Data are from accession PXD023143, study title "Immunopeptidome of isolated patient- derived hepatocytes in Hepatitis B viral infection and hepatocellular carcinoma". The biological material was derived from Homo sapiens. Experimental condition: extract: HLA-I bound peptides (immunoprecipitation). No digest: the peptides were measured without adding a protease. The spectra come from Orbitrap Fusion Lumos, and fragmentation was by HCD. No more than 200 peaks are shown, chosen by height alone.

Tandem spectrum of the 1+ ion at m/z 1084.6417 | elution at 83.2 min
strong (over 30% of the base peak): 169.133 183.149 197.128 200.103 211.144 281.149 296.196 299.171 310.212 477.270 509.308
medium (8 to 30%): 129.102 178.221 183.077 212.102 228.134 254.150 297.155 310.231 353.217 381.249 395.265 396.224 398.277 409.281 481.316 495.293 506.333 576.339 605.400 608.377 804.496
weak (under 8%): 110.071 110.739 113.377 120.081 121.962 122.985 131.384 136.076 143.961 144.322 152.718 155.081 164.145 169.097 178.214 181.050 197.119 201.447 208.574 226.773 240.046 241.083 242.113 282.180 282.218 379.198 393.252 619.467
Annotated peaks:
310.212  VPI internal
200.103  b2
509.308  b5
477.270  y4
299.171  b3
296.196  VPV internal
281.149  y2
396.224  b4
608.377  b6
506.333  PIVPV internal
576.339  y5
409.281  VPIV internal
395.265  VPVV internal
481.316  a5
804.496  b8
605.400  PIVPVV internal
136.076  imm. Y
Best match: AQVPIVPVVY, 99%
Mods: none
Error: +1.5 ppm
Explained intensity: 51%
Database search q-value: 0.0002
Residues the ladder does not order: A1-Q2, P7-V8, V9-Y10